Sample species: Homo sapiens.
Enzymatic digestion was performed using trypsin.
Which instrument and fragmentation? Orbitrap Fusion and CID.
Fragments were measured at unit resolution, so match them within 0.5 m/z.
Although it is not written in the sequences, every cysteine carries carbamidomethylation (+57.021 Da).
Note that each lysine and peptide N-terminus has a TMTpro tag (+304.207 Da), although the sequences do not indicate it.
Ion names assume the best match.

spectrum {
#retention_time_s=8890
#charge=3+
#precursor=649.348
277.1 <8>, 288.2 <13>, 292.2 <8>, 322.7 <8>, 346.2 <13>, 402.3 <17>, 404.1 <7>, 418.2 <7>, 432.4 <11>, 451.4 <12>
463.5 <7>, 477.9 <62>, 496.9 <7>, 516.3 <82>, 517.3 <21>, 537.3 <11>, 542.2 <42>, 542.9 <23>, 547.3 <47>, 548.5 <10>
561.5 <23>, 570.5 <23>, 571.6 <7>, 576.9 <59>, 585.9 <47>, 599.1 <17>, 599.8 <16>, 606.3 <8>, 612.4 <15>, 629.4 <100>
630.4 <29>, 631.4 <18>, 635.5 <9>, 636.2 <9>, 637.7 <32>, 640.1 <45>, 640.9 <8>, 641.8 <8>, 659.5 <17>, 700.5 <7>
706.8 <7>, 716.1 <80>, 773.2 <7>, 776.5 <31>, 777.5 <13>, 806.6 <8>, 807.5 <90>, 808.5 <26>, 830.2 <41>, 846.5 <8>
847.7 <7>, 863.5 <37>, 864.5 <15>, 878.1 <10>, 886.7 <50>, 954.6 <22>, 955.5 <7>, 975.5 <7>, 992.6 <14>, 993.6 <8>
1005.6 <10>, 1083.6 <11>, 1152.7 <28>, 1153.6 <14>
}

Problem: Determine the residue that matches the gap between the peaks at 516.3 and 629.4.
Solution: The difference is 113.1, which corresponds to leucine or isoleucine (L/I), residue mass 113.1.

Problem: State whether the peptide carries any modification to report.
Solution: No.

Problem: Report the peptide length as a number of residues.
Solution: Residues: 13.

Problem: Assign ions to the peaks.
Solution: y2 288.2; b3 2+ 322.7; y3 402.3; b1 418.2; y7 2+ 432.4; y8 2+ 496.9; y4 516.3; y4 isotope 517.3; b6 2+ 542.2; b2 547.3; b2 isotope 548.5; y9-H2O 2+ 561.5; y9 2+ 570.5; b7-H2O 2+ 576.9; b7 2+ 585.9; y5-NH3 612.4; y5 629.4; y5 isotope 630.4; b8 2+ 659.5; y11 2+ 700.5; b9-H2O 2+ 706.8; b9 2+ 716.1; b10 2+ 773.2; y6 776.5; y6 isotope 777.5; b4 807.5; b4 isotope 808.5; b11 2+ 830.2; y7 863.5; y7 isotope 864.5; b12 2+ 886.7; b5 954.6; b5 isotope 955.5; y8-NH3 975.5; y8 992.6; y8 isotope 993.6; b6 1083.6

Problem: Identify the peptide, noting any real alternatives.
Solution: LEPYFESFINNLR (near certain)

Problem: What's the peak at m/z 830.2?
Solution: m/z 830.2 = b11 2+; the first 11 residues (LEPYFESFINN), charge 2+.

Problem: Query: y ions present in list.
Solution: y2, y3, y4, y5, y6, y7, y8, y9 and y11.